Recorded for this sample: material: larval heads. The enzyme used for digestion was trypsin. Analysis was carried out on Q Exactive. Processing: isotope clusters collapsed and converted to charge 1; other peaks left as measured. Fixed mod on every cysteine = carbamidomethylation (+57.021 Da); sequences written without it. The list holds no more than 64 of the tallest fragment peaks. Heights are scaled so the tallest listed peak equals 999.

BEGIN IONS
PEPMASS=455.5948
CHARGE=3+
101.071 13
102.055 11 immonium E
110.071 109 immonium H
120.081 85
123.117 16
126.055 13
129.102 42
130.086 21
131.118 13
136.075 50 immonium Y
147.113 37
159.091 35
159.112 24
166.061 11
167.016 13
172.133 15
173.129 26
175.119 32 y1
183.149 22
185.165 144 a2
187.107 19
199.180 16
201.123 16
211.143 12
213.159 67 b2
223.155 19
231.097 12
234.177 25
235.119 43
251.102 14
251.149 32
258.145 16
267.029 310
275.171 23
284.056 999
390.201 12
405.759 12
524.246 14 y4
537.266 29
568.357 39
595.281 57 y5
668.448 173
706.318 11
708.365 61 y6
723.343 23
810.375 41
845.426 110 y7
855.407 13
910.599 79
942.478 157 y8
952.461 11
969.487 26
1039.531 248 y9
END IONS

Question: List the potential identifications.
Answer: LVIPPHLAYGER
Match confidence: almost certain, 99%
Could also be: nothing close

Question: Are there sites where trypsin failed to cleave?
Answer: No missed cleavages.

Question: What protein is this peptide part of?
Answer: peptidylprolyl isomerase (fkbp9, Q6DBZ1), residues 437 to 448.

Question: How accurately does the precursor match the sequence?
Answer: Theory gives m/z 455.5943; the error is then +1.0 ppm.